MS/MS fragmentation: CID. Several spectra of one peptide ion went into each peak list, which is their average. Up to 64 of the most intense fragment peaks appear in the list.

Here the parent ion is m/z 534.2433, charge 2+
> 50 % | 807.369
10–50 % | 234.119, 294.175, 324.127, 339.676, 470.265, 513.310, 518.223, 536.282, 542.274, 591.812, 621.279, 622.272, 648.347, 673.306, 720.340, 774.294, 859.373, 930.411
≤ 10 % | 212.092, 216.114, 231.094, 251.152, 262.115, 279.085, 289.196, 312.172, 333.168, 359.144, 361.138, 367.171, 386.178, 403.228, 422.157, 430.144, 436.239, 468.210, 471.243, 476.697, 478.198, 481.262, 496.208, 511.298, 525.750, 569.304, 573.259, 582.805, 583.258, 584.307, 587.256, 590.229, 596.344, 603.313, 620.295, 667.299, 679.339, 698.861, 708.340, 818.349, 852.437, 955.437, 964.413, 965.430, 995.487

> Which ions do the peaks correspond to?
y2 at 294.175, b3 at 324.127, a5 at 468.210, b5-H2O at 478.198, b5 at 496.208, y5 at 673.306, b7 at 774.294, y7 at 859.373, y8 at 930.411

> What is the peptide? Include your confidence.
* HADATYDFK | 0.99

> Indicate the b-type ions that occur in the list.
b3, b5 and b7.